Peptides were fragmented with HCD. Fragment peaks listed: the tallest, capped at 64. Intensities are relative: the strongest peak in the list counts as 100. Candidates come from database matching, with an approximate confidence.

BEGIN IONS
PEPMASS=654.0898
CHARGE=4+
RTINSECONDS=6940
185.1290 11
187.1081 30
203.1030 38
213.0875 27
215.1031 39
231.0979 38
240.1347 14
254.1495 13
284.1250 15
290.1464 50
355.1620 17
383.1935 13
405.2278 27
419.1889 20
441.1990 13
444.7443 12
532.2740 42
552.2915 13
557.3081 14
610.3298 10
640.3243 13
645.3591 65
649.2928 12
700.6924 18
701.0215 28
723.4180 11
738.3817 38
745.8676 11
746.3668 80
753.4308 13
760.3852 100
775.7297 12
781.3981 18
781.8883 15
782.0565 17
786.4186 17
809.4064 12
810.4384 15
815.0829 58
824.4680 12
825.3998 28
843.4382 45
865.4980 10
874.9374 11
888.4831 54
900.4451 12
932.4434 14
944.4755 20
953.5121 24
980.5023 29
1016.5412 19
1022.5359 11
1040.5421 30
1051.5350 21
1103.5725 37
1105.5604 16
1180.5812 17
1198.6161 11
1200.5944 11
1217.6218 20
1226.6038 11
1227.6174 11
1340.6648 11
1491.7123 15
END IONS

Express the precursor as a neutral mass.
2612.330 Da, obtained as 4 × (m/z − 1.00728).

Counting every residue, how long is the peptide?
23 amino acid residues.

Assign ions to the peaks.
290.1464 = y_2, 419.1889 = y_3, 532.2740 = y_4, 645.3591 = y_5, 760.3852 = y_6, 888.4831 = y_7, 444.7443 = y_7++, 1016.5412 = y_8, 1103.5725 = y_9, 552.2915 = y_9++, 1217.6218 = y_10, 745.8676 = y_12++, 700.6924 = y_18+++, 738.3817 = y_19+++, 781.3981 = y_20+++, 815.0829 = y_21+++, 824.4680 = b_8, 1200.5944 = y_10-NH3, 254.1495 = b_3-H2O, 383.1935 = b_4-H2O, 203.1030 = internal-TE-CO, 213.0875 = internal-TE-H2O, 231.0979 = internal-TE, 701.0215 = y_18+++ 13C

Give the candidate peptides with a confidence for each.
{"AVTELGRPVAESWNSQKDILEDR": 0.99}

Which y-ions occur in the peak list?
y2, y3, y4, y5, y6, y7, y8, y9, y10, y12, y18, y19, y20 and y21.

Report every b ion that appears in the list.
b8.

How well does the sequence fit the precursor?
The calculated m/z is 654.0871, so the error is +4.1 ppm.